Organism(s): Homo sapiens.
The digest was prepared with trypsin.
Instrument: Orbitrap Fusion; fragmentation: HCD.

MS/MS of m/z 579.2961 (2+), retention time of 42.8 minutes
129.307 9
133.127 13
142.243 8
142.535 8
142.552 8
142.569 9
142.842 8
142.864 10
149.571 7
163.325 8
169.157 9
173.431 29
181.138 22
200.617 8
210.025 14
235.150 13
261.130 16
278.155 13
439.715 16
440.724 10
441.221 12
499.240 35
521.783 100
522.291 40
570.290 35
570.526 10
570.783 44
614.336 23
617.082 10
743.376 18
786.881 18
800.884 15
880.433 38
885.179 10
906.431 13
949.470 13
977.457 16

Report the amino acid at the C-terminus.
Arginine (R).

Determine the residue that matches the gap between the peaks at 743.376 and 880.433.
The gap comes to 137.057. The residue that fits is histidine (H), residue mass 137.059.

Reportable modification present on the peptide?
Yes, list a heavy SILAC label on R2 and a heavy SILAC label on R10.

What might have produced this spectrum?
DR[+6.0201]HEASGFAR[+6.0201] (confidence 0.99)

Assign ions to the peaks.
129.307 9 ?
133.127 13 ?
142.243 8 ?
142.535 8 ?
142.552 8 ?
142.569 9 ?
142.842 8 ?
142.864 10 ?
149.571 7 ?
163.325 8 ?
169.157 9 ?
173.431 29 ?
181.138 22 y1
200.617 8 ?
210.025 14 ?
235.150 13 y2-NH3
261.130 16 b2-NH3
278.155 13 b2
439.715 16 ?
440.724 10 y8^2+
441.221 12 ?
499.240 35 ?
521.783 100 y9^2+
522.291 40 ?
570.290 35 parent-H2O^2+
570.526 10 ?
570.783 44 parent-NH3^2+
614.336 23 y6
617.082 10 ?
743.376 18 y7
786.881 18 ?
800.884 15 ?
880.433 38 y8
885.179 10 ?
906.431 13 b8
949.470 13 ?
977.457 16 b9

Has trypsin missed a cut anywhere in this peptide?
Count: 0.

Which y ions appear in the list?
y1, y6, y7, y8 and y9.